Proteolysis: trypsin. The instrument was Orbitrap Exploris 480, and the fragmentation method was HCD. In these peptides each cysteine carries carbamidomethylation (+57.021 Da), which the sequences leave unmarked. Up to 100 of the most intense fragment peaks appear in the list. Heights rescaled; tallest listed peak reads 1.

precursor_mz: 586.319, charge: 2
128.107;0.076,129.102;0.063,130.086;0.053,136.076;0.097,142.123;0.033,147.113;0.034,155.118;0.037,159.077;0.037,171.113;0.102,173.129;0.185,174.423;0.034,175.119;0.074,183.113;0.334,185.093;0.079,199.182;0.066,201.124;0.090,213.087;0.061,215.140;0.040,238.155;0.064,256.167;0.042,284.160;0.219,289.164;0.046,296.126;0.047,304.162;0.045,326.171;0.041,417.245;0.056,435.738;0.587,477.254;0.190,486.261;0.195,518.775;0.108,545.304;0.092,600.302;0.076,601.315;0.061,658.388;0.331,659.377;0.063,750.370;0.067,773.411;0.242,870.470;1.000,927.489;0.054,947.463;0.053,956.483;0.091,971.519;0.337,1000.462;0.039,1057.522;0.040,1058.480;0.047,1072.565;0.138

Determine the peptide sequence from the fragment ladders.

For precursor m/z 586.319 and charge 2+: neutral mass 1170.623 Da.

y ions read from the C-terminal end; the starting point is water plus a proton (19.018):
y1 175.119: +156.101 = R
y2 304.162: +129.043 = E
y3 417.245: +113.083 = L/I
y4 545.304: +128.059 = Q
y5 658.388: +113.084 = L/I
y6 773.411: +115.023 = D
y7 870.470: +97.059 = P
y8 971.519: +101.049 = T
y9 1072.565: +101.046 = T
The whole peptide (MH+) lies 99.07 above the last y ion, matching V

matched_peptide = VTTPDLQLER; calculated_mass = 1170.624 Da. The masses do not tell L from I, so that choice is not read from the ladders.

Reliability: confident
What each peak is:
y7	870.470
y7^2	435.738
y8	971.519
b2-H2O	183.113
y5	658.388
y6	773.411
b3-H2O	284.160
y8^2	486.261
y8-H2O^2	477.254
a2	173.129
y9	1072.565
y4	545.304
b2	201.124
internal PD-CO	185.093
y1	175.119
internal PD	213.087
y3	417.245
y2	304.162
internal PDL	326.171